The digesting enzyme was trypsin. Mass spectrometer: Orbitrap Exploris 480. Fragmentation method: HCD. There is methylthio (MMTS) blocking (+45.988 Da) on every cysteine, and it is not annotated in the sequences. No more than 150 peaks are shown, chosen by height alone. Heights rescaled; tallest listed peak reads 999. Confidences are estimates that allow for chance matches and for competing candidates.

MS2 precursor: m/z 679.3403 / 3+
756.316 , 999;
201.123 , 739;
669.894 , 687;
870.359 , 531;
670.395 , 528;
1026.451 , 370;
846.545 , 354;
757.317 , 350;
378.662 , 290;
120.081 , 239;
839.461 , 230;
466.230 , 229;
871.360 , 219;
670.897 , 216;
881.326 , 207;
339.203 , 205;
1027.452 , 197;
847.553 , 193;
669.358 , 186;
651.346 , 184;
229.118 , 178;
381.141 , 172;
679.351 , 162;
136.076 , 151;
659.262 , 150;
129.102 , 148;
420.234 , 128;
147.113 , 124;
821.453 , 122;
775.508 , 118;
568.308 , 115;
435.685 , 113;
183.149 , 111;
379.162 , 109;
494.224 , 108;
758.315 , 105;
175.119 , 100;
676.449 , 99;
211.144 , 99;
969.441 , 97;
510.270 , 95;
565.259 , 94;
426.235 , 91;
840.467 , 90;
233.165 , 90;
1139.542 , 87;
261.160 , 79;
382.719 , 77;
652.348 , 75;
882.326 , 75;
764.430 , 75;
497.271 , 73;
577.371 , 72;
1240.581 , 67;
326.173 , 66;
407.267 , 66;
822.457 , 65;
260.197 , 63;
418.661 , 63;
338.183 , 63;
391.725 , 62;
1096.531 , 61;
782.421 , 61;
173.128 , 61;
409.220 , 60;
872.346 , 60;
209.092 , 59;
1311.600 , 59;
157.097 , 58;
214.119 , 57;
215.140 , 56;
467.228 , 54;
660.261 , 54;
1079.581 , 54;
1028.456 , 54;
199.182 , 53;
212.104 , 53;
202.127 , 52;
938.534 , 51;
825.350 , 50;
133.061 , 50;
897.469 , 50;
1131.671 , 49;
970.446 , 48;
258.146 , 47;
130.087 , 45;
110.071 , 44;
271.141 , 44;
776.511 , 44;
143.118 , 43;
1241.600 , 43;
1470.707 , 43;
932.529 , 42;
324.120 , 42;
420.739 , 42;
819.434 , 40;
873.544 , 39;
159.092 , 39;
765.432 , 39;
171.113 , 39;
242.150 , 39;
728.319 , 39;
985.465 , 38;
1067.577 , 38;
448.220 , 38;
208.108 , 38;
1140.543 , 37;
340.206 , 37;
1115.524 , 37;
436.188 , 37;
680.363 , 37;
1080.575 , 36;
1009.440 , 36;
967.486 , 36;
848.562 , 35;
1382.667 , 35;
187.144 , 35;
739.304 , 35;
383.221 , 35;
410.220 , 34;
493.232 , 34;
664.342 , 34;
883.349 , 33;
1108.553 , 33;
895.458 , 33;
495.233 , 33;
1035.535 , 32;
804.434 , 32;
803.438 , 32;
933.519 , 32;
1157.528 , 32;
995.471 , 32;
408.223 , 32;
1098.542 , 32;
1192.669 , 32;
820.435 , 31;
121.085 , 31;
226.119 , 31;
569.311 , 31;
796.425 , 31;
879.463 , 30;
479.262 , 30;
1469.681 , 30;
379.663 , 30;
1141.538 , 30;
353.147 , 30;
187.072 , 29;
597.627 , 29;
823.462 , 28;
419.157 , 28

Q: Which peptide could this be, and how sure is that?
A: DIPLQSAATLGVNPCTAYR
Confidence: near certain

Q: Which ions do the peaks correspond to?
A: Y immonium (136.076); y1 (175.119); a2 (201.123); a2 iso1 (202.127); b2 (229.118); internal GVN (271.141); b3 (326.173); y2 (338.183); internal PLQ (339.203); internal PLQ iso1 (340.206); y6^2+ (378.662); y6^2+ iso1 (379.162); y6^2+ iso2 (379.663); y3 (409.220); y3 iso1 (410.220); internal PLQS (426.235); y7^2+ (435.685); y7^2+ iso1 (436.188); internal PLQSA (497.271); y4 (510.270); internal PLQSAA (568.308); internal PLQSAA iso1 (569.311); y5 (659.262); y5 iso1 (660.261); y6 (756.316); y6 iso1 (757.317); y6 iso2 (758.315); b8 (796.425); y7 (870.359); y7 iso1 (871.360); b9-H2O (879.463); b9 (897.469); y8 (969.441); y8 iso1 (970.446); y9 (1026.451); y9 iso1 (1027.452); y9 iso2 (1028.456); b11 (1067.577); y10 (1139.542); y10 iso1 (1140.543); y10 iso2 (1141.538); y11 (1240.581); y13 (1382.667); y14 (1469.681)

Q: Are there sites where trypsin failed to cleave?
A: None present.

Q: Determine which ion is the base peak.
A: The peak at m/z 756.316 comes from y6, that is, the last 6 residues (PCTAYR), charge 1+.